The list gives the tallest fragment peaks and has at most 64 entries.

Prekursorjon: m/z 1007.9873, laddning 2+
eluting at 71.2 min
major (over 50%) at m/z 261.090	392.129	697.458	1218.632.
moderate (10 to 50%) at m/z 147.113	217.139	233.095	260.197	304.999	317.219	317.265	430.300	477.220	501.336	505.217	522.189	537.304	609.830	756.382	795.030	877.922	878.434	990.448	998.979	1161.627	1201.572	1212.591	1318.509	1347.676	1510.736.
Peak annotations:
* 147.113 = y1 +K
* 260.197 = y2 +I
* 317.219 = y3 +G
* 430.300 = y4 +L
* 501.336 = y5 +A
* 697.458 = y7 +PV
* 1161.627 = y11
* 1218.632 = y12 +G
* 609.830 = y12^2
* 1347.676 = y13 +E
* 1510.736 = y14 +Y
* 261.090 = b2 +ME
* 392.129 = b3 +M
* 505.217 = b4 +L
* 1318.509 = b11
* 233.095 = a2
* 477.220 = a4
* 998.979 = parent-18^2
Possible identities: {"MEMLYEGPHDDPVALGIK": "99%"}
Modifications: none | Formula: C89H139N21O28S2 | Backbone bonds with an ion: 12 of 17 | Measured neutral mass: 2013.960 Da

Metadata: Cleavage enzyme: trypsin. Instrument: Q Exactive HF-X (fragmentation by HCD).